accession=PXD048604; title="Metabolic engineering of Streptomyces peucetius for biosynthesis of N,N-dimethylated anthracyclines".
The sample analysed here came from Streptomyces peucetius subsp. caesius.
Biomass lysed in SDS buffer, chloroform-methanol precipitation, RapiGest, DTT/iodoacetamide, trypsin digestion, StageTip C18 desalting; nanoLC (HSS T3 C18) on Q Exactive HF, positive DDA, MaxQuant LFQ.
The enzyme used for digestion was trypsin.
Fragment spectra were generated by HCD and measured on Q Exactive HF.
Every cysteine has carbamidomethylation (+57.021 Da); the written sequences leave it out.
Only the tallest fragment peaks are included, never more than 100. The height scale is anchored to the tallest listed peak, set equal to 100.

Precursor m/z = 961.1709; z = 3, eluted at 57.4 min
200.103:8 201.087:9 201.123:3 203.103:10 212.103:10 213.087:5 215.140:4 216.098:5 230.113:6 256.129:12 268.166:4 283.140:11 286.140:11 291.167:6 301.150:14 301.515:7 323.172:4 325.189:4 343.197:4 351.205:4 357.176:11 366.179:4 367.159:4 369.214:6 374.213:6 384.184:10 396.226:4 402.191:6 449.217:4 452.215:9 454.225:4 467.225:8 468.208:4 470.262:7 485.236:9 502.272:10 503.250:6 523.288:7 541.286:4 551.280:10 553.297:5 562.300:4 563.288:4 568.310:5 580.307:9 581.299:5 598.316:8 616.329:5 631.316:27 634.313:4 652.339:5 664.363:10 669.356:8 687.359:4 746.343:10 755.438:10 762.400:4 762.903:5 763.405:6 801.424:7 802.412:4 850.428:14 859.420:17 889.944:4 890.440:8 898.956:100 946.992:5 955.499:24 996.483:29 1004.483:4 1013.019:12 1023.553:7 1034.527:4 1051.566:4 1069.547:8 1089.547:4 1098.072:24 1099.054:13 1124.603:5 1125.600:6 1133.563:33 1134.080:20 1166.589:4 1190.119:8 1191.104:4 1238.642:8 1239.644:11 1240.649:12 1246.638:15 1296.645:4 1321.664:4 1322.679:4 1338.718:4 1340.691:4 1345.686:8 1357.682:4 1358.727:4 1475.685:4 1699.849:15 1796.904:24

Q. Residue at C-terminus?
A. Arginine, written R.

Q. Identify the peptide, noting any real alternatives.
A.
  TTAQTLAGLDLPPQEVLHHLDEQAQR (high)

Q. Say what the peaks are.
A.
- 200.103: internal AQ
- 203.103: b2
- 212.103: internal QT-H2O
- 215.140: internal TL
- 230.113: internal QT
- 256.129: b3-H2O
- 283.140: internal TAQ-H2O
- 286.140: internal GLD
- 301.150: internal TAQ
- 323.172: internal PPQ
- 325.189: internal QTL-H2O
- 343.197: internal QTL
- 357.176: internal QEV
- 366.179: internal HLD
- 374.213: y3
- 384.184: b4-H2O
- 402.191: b4
- 452.215: internal PPQE
- 470.262: internal QEVL
- 485.236: b5-H2O
- 502.272: y4
- 503.250: b5
- 551.280: internal PPQEV
- 598.316: b6-H2O
- 616.329: b6
- 631.316: y5
- 664.363: internal PPQEVL
- 669.356: b7-H2O
- 687.359: b7
- 746.343: y6
- 850.428: y14++
- 859.420: y7
- 889.944: y15-H2O++
- 890.440: y15-NH3++
- 898.956: y15++
- 946.992: y16-NH3++
- 955.499: y16++
- 996.483: y8
- 1004.483: y17-NH3++
- 1013.019: y17++
- 1069.547: y18++
- 1089.547: y19-NH3++
- 1098.072: y19++
- 1133.563: y9
- 1190.119: y21++
- 1240.649: y22++
- 1246.638: y10
- 1345.686: y11
- 1699.849: y14
- 1796.904: y15

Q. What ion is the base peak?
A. The peak at m/z 898.956 comes from y15++, that is, the last 15 residues (PPQEVLHHLDEQAQR), charge 2+.

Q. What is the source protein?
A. SpoIIE family protein phosphatase (OGH68_23625, A0ABY6IDY9), residues 340 to 365.

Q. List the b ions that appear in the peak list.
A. b2, b4, b5, b6 and b7.

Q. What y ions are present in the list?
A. y3, y4, y5, y6, y7, y8, y9, y10, y11, y14, y15, y16, y17, y18, y19, y21 and y22.